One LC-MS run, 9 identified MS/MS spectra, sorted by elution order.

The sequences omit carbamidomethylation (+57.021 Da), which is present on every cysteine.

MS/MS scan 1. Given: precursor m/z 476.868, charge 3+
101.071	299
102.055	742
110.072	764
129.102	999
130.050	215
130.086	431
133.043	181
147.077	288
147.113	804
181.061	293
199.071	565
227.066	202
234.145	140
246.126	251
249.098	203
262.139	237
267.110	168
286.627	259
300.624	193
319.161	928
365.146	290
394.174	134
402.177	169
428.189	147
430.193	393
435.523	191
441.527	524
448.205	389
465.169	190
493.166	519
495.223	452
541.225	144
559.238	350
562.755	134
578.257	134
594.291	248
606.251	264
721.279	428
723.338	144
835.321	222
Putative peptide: EDEHIDNQEGDK
Confidence in the match: 90%
PTMs: none
Protein: Signal peptide peptidase (GL50803_008429, A8B652)
Residues: 340-351
Peak labels:
101.071: Imm-Q
102.055: a1
110.072: Imm-H
129.102: y1-H2O
130.086: y1-NH3
147.113: y1
227.066: b2-H2O
249.098: EH-H2O internal
262.139: y2
267.110: EH internal
319.161: y3
430.193: y4-H2O
448.205: y4
493.166: b4-H2O
495.223: DEHI internal
559.238: y5-NH3
606.251: b5-H2O
721.279: b6-H2O
835.321: b7-H2O

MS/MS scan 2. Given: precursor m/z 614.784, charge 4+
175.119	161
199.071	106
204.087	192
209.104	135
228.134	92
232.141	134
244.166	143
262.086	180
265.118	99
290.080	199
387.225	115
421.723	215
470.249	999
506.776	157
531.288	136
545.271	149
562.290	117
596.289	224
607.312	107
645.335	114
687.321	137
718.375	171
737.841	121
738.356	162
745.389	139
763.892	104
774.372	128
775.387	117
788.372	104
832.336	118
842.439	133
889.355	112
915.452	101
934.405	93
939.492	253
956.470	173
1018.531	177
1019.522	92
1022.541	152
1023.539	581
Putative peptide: KYTGVDGCTTCEKPEQATDAPK
Confidence in the match: 90%
PTMs: only the fixed ones
Protein: VSP (GL50803_00119706, A8BVA8)
Residues: 157-178
Peak labels:
244.166: y2
531.288: b5-H2O
607.312: y11^2+
687.321: y12^2+
737.841: y13^2+
788.372: y14^2+
956.470: y9

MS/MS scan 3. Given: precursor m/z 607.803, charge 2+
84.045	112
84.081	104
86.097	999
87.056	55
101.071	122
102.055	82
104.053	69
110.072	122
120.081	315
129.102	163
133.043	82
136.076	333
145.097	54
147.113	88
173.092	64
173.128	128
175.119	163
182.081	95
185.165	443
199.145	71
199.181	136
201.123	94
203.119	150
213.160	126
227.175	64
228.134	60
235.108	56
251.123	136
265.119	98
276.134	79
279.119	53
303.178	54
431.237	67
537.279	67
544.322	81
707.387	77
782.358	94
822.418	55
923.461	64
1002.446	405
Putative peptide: VIGYNMYAQR
Confidence in the match: 99%
PTMs: none
Protein: Uncharacterized protein (GL50803_0017332, A0A644EYR3)
Residues: 256-265
Peak labels:
84.045: Imm-Q-NH3
86.097: Imm-L/I
87.056: Imm-N
101.071: Imm-Q
104.053: Imm-M
136.076: Imm-Y
175.119: y1
185.165: a2
213.160: b2
235.108: YA internal
303.178: y2
537.279: y4
782.358: y6
1002.446: y8

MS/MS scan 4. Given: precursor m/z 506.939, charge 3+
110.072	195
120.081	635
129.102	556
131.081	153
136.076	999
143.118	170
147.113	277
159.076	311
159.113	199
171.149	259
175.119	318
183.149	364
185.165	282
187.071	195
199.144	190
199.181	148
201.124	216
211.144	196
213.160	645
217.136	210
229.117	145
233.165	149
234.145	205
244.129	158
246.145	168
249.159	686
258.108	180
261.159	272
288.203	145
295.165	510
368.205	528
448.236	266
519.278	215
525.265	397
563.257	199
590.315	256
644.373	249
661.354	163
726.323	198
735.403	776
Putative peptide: TGLDKLETAAADVSK
Confidence in the match: 90%
PTMs: none
Protein: Outer-arm dynein gamma (GL50803_0016804B, A0A644EYZ9)
Residues: 1182-1196
Peak labels:
129.102: y1-H2O
131.081: a2
147.113: y1
159.076: b2
234.145: y2
448.236: y4
519.278: y5
590.315: y6
661.354: y7

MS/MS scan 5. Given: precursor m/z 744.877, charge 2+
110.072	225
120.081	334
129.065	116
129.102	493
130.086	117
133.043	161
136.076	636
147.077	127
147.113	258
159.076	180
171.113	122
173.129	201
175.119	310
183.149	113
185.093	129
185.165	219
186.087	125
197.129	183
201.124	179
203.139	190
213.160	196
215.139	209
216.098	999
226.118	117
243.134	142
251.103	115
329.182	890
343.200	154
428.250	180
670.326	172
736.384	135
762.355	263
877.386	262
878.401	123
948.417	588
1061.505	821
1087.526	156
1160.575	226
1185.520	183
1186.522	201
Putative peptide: TNLVIADMQEQAR
Confidence in the match: 99%
PTMs: none
Protein: Coiled-coil protein (GL50803_009515, A8BNH0)
Residues: 599-611
Peak labels:
175.119: y1
185.165: LV-CO internal
213.160: LV internal
216.098: b2
329.182: b3
428.250: b4
762.355: y6
877.386: y7
948.417: y8
1061.505: y9
1160.575: y10

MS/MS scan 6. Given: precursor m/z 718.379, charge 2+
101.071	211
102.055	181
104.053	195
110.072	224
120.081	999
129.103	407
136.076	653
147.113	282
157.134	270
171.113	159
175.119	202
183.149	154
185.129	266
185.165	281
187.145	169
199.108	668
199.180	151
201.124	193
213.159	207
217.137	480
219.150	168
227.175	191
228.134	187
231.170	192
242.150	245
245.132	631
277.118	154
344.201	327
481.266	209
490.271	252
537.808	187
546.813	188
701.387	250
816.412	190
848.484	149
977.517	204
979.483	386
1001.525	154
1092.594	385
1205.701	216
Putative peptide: MLVLYDGPEIASK
Confidence in the match: 99%
PTMs: none
Protein: Uncharacterized protein (GL50803_006617, A8BUM7)
Residues: 20-32
Peak labels:
102.055: Imm-E
104.053: Imm-M
129.103: y1-H2O
136.076: Imm-Y
147.113: y1
217.137: a2
245.132: b2
344.201: b3
701.387: y7
816.412: y8
979.483: y9

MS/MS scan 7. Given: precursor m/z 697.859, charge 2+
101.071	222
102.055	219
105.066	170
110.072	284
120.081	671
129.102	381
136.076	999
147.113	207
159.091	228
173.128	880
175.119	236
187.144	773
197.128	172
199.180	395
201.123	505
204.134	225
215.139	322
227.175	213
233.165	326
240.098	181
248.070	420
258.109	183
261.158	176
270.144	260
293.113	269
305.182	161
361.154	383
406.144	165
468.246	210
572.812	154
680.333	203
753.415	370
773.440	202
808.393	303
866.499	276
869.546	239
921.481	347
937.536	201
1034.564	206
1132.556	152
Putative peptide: SCLLLQFTEQR
Confidence in the match: 99%
PTMs: only the fixed ones
Protein: Rab2a (GL50803_0015567, E2RU17)
Residues: 23-33
Peak labels:
101.071: Imm-Q
102.055: Imm-E
120.081: Imm-F
175.119: y1
248.070: b2
361.154: b3
680.333: y5
808.393: y6
921.481: y7
1034.564: y8

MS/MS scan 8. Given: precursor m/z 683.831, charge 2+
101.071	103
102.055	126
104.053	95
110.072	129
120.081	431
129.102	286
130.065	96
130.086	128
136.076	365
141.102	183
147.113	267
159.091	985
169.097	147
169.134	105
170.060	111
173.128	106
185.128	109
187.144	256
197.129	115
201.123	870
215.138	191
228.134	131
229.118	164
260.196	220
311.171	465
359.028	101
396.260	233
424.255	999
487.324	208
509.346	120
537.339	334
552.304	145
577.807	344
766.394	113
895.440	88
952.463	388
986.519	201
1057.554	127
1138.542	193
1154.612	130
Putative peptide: DIWGEDVYEIK
Confidence in the match: 99%
PTMs: none
Protein: Polyadenylate-binding protein (GL50803_005942, A8BKJ8)
Residues: 343-353
Peak labels:
102.055: Imm-E
129.102: y1-H2O
130.086: y1-NH3
136.076: Imm-Y
147.113: y1
159.091: Imm-W
201.123: a2
229.118: b2
260.196: y2
552.304: y4
766.394: y6
895.440: y7
952.463: y8
1138.542: y9

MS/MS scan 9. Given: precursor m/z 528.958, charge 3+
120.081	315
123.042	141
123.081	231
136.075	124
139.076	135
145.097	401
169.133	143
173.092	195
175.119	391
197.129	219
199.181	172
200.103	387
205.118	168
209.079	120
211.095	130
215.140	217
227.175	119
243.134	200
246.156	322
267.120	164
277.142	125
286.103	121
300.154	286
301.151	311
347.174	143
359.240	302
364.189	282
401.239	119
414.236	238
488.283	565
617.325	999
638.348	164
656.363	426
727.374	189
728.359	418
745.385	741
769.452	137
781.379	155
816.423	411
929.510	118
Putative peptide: TAQLLELAQEELAR
Confidence in the match: 99%
PTMs: none
Protein: Uncharacterized protein (GL50803_0014895, A8B7S6)
Residues: 365-378
Peak labels:
145.097: a2
173.092: b2
175.119: y1
199.181: LL-CO internal
200.103: AQ internal
215.140: LE-CO internal
227.175: LL internal
243.134: LE internal
246.156: y2
301.151: b3
359.240: y3
364.189: y6-H2O^2+
414.236: b4
488.283: y4
617.325: y5
638.348: b6-H2O
656.363: b6
727.374: y6-H2O
728.359: y6-NH3
745.385: y6
769.452: b7
816.423: y7
929.510: y8

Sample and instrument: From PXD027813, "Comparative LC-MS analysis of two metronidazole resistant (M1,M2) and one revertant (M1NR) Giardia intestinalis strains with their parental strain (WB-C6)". Taxon: Giardia lamblia ATCC 50803. Trophozoites grown to 80% confluence in TYI-S-33, PBS-washed pellets lysed in octyl glucopyranoside/6 M urea, reduced, alkylated, on-filter trypsin digest; label-free 150 min C18 reversed-phase gradient on Q Exactive Plus Orbitrap. The peptides come from proteins digested with trypsin. Fragment spectra were generated by HCD and measured on Q Exactive Plus.